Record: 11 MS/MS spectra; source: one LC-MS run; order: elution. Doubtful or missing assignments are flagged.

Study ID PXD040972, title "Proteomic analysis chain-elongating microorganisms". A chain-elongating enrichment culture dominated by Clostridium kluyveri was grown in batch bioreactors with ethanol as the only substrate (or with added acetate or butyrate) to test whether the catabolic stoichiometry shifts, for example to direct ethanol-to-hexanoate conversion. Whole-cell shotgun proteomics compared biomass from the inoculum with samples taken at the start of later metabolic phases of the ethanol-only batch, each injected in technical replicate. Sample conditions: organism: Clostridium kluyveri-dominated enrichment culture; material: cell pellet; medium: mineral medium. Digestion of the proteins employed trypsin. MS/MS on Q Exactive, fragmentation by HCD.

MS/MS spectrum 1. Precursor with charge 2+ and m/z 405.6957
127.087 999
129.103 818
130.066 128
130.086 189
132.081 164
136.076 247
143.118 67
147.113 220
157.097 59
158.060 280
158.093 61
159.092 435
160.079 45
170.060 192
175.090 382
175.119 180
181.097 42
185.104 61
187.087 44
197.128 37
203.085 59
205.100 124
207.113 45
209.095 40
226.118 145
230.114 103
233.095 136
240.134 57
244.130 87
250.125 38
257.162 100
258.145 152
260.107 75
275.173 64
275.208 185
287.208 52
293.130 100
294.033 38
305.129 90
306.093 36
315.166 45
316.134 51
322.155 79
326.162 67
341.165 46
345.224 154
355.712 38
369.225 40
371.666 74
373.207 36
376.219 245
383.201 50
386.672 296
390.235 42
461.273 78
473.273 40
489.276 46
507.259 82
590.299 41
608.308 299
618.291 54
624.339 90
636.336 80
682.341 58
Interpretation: AMTMTQK (prob. 0.90)
Mass error: -0.9 ppm
Explained intensity: 31%
Order not fixed by the main ion series: A1-M2
Matched peaks: 129.103 [y1-H2O], 130.086 [y1-NH3], 147.113 [y1], 175.090 [a2], 203.085 [b2], 257.162 [y2-H2O], 258.145 [y2-NH3], 275.173 [y2], 376.219 [y3], 507.259 [y4], 590.299 [y5-H2O], 608.308 [y5]

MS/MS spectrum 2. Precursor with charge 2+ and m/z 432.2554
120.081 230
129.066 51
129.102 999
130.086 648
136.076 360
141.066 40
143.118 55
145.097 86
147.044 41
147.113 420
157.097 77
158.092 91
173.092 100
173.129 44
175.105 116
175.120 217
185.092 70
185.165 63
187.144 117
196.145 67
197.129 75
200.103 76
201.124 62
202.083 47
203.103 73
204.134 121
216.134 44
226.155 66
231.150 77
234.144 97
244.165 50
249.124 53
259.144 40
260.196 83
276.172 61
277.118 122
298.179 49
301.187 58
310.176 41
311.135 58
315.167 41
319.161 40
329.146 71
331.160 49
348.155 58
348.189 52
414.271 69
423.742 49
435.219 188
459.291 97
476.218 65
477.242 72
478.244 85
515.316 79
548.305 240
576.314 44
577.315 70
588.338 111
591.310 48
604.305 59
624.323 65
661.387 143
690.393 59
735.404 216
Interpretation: KFEAQIK (prob. 0.75); alternatively something else (prob. 0.25)
Matched peaks: 120.081 [F immonium], 129.102 [y1-H2O], 130.086 [y1-NH3], 147.113 [y1], 259.144 [b2-NH3], 260.196 [y2], 276.172 [b2], 311.135 [int. EAQ-H2O], 329.146 [int. EAQ], 348.155 [int. FEA], 423.742 [p-NH3 2+], 459.291 [y4], 576.314 [a5], 588.338 [y5], 604.305 [b5], 735.404 [y6]

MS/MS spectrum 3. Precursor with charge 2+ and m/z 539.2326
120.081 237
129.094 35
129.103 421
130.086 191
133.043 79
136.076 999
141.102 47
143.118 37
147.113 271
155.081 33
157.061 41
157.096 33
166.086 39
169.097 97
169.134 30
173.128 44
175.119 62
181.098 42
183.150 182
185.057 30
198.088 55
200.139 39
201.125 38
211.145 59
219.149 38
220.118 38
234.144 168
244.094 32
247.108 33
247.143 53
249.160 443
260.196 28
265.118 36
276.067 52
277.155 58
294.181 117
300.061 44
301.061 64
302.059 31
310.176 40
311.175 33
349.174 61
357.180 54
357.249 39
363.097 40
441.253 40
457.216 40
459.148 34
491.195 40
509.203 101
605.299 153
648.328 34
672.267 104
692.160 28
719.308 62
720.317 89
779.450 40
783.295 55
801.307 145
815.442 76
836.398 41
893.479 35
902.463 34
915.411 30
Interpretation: YIEYC(+57.02)DSK (prob. 0.95)
Mass error: +2.0 ppm
Explained intensity: 55%
Order not fixed by the main ion series: Y1-I2
Matched peaks: 129.103 [y1-H2O], 130.086 [y1-NH3], 133.043 [C(cam) immonium], 136.076 [Y immonium], 147.113 [y1], 234.144 [y2], 249.160 [a2], 276.067 [int. C(+57.02)D], 277.155 [b2], 349.174 [y3], 363.097 [int. C(+57.02)DS], 491.195 [y4-H2O], 509.203 [y4], 672.267 [y5], 783.295 [y6-H2O], 801.307 [y6]

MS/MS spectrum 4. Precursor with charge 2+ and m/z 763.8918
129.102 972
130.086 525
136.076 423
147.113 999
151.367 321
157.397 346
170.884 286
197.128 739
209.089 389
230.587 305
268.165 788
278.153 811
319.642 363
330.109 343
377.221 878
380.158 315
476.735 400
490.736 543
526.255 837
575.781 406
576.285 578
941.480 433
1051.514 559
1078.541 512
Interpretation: LTAYHEAGHAVVMK (prob. 0.95)
Mass error: -1.4 ppm
Explained intensity: 77%
Order not fixed by the main ion series: L1-Y4, E6-H9
Matched peaks: 129.102 [y1-H2O], 130.086 [y1-NH3], 136.076 [Y immonium], 147.113 [y1], 197.128 [b2-H2O], 268.165 [b3-H2O], 278.153 [y2], 377.221 [y3], 490.736 [b9 2+], 526.255 [b10 2+], 575.781 [b11 2+], 576.285 [b11 2+ 13C], 941.480 [y9], 1051.514 [b10], 1078.541 [y10]

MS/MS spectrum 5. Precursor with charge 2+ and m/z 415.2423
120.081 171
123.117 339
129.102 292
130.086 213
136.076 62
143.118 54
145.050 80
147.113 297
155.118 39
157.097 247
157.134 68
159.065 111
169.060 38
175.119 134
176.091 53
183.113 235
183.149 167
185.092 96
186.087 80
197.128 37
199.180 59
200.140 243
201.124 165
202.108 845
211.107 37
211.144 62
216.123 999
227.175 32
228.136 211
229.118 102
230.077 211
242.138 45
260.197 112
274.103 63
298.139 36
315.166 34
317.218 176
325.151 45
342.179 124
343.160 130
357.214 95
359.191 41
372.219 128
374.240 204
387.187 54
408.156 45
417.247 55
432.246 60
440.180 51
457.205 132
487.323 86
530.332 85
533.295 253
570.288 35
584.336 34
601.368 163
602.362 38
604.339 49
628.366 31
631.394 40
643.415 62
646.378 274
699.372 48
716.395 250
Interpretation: LDNINIK (prob. 0.95)
Mass error: -0.6 ppm
Explained intensity: 29%
Order not fixed by the main ion series: none
Matched peaks: 129.102 [y1-H2O], 130.086 [y1-NH3], 147.113 [y1], 201.124 [a2], 211.107 [b2-H2O], 229.118 [b2], 260.197 [y2], 315.166 [a3], 325.151 [b3-H2O], 342.179 [int. NIN], 343.160 [b3], 357.214 [y3-NH3], 374.240 [y3], 457.205 [int. DNIN], 487.323 [y4], 570.288 [b5], 584.336 [y5-NH3], 601.368 [y5], 699.372 [y6-NH3], 716.395 [y6]

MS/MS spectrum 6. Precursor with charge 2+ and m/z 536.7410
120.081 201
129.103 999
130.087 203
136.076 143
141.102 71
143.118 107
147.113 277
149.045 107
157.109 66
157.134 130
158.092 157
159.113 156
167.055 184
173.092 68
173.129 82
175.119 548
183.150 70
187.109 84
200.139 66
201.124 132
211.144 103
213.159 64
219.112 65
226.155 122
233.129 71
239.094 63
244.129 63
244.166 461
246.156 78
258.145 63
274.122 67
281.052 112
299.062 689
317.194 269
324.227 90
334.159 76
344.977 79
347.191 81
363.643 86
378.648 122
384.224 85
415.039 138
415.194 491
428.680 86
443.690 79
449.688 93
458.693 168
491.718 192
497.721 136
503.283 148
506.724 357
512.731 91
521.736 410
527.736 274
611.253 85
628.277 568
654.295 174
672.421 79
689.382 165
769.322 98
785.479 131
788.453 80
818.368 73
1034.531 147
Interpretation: not identified

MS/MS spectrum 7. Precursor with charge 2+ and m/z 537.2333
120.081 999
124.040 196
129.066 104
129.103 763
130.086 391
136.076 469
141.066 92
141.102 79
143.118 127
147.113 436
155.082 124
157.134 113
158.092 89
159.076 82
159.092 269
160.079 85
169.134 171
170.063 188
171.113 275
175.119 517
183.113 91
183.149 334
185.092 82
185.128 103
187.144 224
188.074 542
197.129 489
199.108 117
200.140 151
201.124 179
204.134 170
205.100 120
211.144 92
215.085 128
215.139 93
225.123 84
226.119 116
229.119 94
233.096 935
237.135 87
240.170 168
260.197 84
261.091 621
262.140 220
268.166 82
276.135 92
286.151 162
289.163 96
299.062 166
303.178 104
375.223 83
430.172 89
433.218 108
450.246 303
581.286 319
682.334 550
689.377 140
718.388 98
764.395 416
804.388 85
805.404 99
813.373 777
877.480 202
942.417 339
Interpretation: MEMTMFQR (prob. 0.99)
Mass error: +1.5 ppm
Explained intensity: 38%
Order not fixed by the main ion series: none
Matched peaks: 120.081 [F immonium], 158.092 [y1-NH3], 175.119 [y1], 233.096 [a2], 261.091 [b2], 286.151 [y2-NH3], 303.178 [y2], 433.218 [y3-NH3], 450.246 [y3], 581.286 [y4], 682.334 [y5], 813.373 [y6], 942.417 [y7]

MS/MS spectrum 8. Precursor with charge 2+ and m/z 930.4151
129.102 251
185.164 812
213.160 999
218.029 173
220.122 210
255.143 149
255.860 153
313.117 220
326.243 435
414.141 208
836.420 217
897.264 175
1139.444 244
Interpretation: VILMTYC(+57.02)QMDEEEAK (prob. 0.60); alternatively something else (prob. 0.40)
Matched peaks: 129.102 [y1-H2O], 185.164 [a2], 213.160 [b2], 326.243 [b3], 1139.444 [y9]

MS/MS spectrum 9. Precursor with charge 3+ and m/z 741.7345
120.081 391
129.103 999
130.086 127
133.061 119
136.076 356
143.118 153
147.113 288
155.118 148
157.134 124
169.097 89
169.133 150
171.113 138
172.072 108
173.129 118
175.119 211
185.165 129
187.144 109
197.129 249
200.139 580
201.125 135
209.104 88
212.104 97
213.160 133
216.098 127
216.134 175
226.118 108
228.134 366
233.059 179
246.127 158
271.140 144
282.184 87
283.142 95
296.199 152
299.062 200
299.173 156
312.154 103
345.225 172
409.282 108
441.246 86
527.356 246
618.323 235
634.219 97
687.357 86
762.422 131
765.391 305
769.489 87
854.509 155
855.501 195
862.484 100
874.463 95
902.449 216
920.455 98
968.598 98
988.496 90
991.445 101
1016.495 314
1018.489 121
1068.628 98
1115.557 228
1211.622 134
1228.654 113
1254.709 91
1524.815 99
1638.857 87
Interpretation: SKGNVVDPVVLVNHFGTDAVR (prob. 0.99)
Mass error: +0.4 ppm
Explained intensity: 29%
Order not fixed by the main ion series: S1-K2, G3-V6, P8-V10, G16-D18, A19-V20
Matched peaks: 120.081 [F immonium], 175.119 [y1], 216.134 [b2], 271.140 [int. GNV], 296.199 [int. PVV], 312.154 [int. VDP], 345.225 [y3], 409.282 [int. PVVL], 618.323 [y6], 762.422 [y14 2+], 765.391 [y7], 902.449 [y8], 1016.495 [y9], 1115.557 [y10], 1211.622 [y11-NH3], 1228.654 [y11], 1638.857 [y15]

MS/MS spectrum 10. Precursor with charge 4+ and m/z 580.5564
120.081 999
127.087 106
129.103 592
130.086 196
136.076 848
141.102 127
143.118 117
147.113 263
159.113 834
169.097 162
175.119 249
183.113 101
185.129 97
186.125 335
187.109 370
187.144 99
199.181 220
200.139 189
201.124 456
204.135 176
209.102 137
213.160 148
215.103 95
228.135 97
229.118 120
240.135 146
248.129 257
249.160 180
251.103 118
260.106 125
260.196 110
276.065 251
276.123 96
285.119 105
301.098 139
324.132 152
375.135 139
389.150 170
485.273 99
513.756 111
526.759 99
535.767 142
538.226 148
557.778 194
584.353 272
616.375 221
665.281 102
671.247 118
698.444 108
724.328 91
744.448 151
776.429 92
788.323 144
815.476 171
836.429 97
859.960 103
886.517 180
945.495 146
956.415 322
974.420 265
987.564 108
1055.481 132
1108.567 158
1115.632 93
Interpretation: VC(+57.02)DLINQDVFKENLKENLK (prob. 0.90)
Mass error: +1.1 ppm
Explained intensity: 23%
Order not fixed by the main ion series: V1-C2, N6-F10, E12-N13, L14-N17
Matched peaks: 120.081 [F immonium], 129.103 [y1-H2O], 130.086 [y1-NH3], 147.113 [y1], 260.106 [b2], 260.196 [y2], 375.135 [b3], 485.273 [y4-H2O], 744.448 [y6], 859.960 [y14 2+], 987.564 [y8], 1115.632 [y9]

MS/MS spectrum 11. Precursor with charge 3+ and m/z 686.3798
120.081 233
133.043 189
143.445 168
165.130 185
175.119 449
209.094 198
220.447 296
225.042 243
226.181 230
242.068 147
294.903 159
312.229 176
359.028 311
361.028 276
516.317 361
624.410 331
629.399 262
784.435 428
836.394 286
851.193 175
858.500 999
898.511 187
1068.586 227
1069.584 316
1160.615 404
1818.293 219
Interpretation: not identified